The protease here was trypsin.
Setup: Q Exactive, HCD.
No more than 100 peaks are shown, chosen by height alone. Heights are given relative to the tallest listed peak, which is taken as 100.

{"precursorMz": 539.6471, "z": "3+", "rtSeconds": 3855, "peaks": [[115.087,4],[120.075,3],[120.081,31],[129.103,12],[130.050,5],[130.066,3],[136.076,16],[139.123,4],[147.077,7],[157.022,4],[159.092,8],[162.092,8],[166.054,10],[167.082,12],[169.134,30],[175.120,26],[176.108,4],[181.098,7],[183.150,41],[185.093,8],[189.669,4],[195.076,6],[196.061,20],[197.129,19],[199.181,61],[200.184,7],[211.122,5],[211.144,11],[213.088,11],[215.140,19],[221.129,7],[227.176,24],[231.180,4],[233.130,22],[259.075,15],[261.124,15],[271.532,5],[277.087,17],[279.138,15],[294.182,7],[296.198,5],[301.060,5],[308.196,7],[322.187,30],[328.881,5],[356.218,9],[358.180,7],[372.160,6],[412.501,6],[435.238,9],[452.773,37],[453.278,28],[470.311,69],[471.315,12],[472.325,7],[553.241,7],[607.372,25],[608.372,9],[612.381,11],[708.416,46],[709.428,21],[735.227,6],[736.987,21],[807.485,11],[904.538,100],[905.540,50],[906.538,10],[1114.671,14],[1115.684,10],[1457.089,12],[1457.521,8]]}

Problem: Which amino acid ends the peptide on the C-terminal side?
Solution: Arginine, symbol R.

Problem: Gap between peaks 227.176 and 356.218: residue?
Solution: The difference is 129.042, which corresponds to glutamate (E), residue mass 129.043.

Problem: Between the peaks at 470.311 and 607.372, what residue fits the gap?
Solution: That is a gap of 137.061, so it matches histidine (H) (residue mass 137.059).

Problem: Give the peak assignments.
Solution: 175.120 y1; 470.311 y4; 607.372 y5; 708.416 y6; 807.485 y7; 904.538 y8; 452.773 y8²⁺; 1114.671 y10; 227.176 b2; 356.218 b3; 199.181 a2; 169.134 internal PV-CO; 183.150 internal PL-CO; 197.129 internal PV; 211.144 internal PL; 259.075 internal EM[+15.9949]-H2O; 277.087 internal EM[+15.9949]; 296.198 internal PVV; 308.196 internal PLP; 358.180 internal M[+15.9949]PL; 435.238 internal PVTH; 200.184 a2 iso1; 453.278 y8²⁺ iso1; 471.315 y4 iso1; 608.372 y5 iso1; 905.540 y8 iso1; 906.538 y8 iso2; 1115.684 y10 iso1

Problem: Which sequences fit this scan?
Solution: LLEM[+15.9949]PLPVTHPVVR - very strong, 99%